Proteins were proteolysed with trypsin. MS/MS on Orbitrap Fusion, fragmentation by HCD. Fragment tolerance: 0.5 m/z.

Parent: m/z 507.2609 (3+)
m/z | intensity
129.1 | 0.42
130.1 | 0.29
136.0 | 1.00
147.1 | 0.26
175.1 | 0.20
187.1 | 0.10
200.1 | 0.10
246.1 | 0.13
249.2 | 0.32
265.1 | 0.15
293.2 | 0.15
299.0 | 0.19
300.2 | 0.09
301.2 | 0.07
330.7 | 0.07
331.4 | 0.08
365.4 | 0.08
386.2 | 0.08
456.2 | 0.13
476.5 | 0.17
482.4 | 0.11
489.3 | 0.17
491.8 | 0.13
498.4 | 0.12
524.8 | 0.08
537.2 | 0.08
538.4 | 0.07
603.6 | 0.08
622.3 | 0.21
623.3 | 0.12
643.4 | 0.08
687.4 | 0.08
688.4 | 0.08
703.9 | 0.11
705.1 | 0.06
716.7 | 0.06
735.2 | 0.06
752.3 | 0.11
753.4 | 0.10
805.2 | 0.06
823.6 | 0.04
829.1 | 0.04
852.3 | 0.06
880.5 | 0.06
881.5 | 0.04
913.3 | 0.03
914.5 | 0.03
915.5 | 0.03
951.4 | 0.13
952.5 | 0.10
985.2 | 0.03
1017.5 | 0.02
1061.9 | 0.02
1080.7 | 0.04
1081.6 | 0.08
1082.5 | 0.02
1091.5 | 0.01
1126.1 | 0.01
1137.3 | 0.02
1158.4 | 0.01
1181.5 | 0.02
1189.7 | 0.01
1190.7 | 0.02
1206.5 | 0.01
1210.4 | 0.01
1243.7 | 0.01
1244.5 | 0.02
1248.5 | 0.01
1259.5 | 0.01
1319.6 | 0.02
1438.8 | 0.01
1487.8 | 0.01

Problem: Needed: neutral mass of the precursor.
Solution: 1518.761 Da, found by subtracting 1.00728 from the m/z and multiplying the difference by 3.

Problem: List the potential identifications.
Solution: LYYEAKEYELAK (0.99)

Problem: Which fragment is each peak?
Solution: 129.1 is y_1-H2O | 136.0 is immonium Y | 147.1 is y_1 | 200.1 is y_2-H2O | 249.2 is a_2 | 331.4 is y_3 | 476.5 is y_8 2+ | 622.3 is y_10 2+ or b_5-H2O | 687.4 is b_11 2+ | 703.9 is y_11 2+ | 735.2 is y_6-NH3 | 752.3 is y_6 | 880.5 is y_7 | 881.5 is y_7 isotope | 951.4 is y_8 | 1080.7 is y_9